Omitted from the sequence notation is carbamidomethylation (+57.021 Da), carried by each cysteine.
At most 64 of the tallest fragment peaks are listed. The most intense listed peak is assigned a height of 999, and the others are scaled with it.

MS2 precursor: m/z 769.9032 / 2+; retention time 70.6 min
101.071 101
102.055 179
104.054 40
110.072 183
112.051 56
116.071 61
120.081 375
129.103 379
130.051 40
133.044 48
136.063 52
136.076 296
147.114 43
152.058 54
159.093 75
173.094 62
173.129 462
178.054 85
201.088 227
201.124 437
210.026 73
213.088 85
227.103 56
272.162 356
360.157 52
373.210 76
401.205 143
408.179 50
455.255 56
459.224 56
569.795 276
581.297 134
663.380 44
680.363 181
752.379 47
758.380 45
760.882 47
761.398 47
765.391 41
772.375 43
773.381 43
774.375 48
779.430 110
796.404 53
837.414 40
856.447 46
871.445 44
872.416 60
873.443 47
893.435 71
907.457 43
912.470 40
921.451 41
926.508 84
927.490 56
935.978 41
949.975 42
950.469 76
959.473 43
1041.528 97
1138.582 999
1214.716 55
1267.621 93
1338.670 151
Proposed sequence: SLAEPDFVVTDFAK (prob. 0.99)
PTMs: none
Formula: C71H107N15O23
Error: +16.5 ppm
Bond coverage: 9 of 13
Precursor neutral mass: 1537.792 Da
Peptide ends: one end was not made by the enzyme
Order taken from the database: S1-L2, T10-A13
Annotation: y1 (147.114) | y5 (581.297) | y6 (680.363) | y7 (779.430) | y8 (926.508) | y9 (1041.528) | y10 (1138.582) | y10++ (569.795) | y11 (1267.621) | y12 (1338.670) | b2 (201.124) | b3 (272.162) | b4 (401.205) | y1-H2O (129.103) | a2 (173.129) | a4 (373.210) | precursor-H2O++ (760.882) | AE-CO internal (173.094) | AE internal (201.088) | PD internal (213.088) | EP internal (227.103) | PDF internal (360.157) | PDFV internal (459.224) | Imm-E (102.055) | Imm-F (120.081)

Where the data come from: Species: Homo sapiens. The sample was digested using trypsin. Source instrument: Orbitrap Exploris 480.